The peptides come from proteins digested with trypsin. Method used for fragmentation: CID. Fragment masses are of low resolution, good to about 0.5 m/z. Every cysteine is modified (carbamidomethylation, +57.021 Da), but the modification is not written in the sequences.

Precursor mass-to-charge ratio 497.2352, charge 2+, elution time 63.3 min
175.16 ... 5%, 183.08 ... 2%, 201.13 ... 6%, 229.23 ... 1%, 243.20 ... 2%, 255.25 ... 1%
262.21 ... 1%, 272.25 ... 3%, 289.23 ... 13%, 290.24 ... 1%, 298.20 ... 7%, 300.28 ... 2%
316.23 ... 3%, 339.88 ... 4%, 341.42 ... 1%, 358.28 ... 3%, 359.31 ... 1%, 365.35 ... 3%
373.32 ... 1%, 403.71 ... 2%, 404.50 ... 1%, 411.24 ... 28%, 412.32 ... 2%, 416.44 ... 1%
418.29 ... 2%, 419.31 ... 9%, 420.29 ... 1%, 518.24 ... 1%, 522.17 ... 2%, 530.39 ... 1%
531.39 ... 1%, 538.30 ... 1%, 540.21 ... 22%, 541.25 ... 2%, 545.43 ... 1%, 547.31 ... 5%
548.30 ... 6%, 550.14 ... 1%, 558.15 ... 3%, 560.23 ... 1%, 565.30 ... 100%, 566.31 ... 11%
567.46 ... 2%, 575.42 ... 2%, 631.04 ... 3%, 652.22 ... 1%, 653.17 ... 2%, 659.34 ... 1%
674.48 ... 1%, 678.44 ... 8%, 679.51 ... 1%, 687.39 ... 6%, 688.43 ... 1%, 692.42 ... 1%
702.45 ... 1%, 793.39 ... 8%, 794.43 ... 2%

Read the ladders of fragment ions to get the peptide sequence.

The 2+ precursor ion, m/z 497.2352, has neutral mass 992.456 Da.

y series, C-terminal end first, starting from the mass of water plus a proton (19.018):
y1 175.16: +156.14 = R
y2 289.23: +114.07 = N
y4 565.30: +276.07 = possibly E + F, or E + M(+15.99), or L/I + Y
y5 678.44: +113.14 = L/I
y6 793.39: +114.95 = D
Remainder from the last y ion to MH+: 200.07 = possibly A + E, or L/I + S, or T + V

Stepping through the b ions from the N-terminus, beginning from a proton (1.007):
b2 201.13: +200.12 = possibly A + E, or L/I + S, or T + V
b3 316.23: +115.10 = D
b5 558.15: +241.92 = possibly E + L/I, or K/Q + N
MH+ - H2O - last b ion: 417.30 = an open gap

The complement of y 565.30 lies 128.98 from b 558.15: E
The complement of y 289.23 lies 147.09 from b 558.15: F

Sequence with mass gaps: [200.12]DLEFNR. L = Leu or Ile.

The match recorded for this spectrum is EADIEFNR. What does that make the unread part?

Gap 200.12 -> EA (200.080)
The peptide's calculated mass is 992.456 Da.

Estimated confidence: 99%
Annotated peaks: y1 175.16 | b2 201.13 | y2-17 272.25 | y2 289.23 | b3-18 298.20 | b3 316.23 | y5^2+ 339.88 | b4-18 411.24 | b4-18 13C 412.32 | y3-18 418.29 | y3-17 419.31 | y3-17 13C 420.29 | b5-18 540.21 | b5-18 13C 541.25 | y4-18 547.31 | y4-17 548.30 | b5 558.15 | y4 565.30 | y4 13C 566.31 | y5 678.44 | y5 13C 679.51 | b6-18 687.39 | b6-18 13C 688.43 | y6 793.39 | y6 13C 794.43